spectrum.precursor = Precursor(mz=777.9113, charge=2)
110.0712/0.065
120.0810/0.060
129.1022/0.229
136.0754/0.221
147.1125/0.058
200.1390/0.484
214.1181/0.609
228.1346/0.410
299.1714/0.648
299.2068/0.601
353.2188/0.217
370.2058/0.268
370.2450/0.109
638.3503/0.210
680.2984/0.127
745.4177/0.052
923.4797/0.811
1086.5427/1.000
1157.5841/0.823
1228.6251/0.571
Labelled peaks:
y9: 1086.54
y10: 1157.58
y8: 923.48
int(GGLA): 299.17
b3: 214.12
y11: 1228.63
int(GGL): 228.13
a2: 129.10
imm Y: 136.08
y5: 638.35
y1: 147.11
Rank 1: VGGLAAYGLDYQSLK
Est. probability: 99%
Mods: none
Elemental formula: C71H111N17O22
Calculated monoisotopic mass: 1553.8090 Da
Precursor mass error: -0.6 ppm
Intensity explained: 74%
Backbone bonds with an ion: 7 of 14
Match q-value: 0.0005
Neutral mass: 1553.808 Da
Order not shown by the fragments: V1-G3, G8-D10, Y11-L14

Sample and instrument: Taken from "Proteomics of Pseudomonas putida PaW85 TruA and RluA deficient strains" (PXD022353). Species: Pseudomonas putida KT2440. Conditions of this sample: strain: PaW85 (KT2440 isogenic); material: whole cells; genotype: truA deletion; medium: M9 glucose + casamino acids; time: mid-log phase. Digestion enzyme: trypsin. Data acquired on LTQ Orbitrap XL.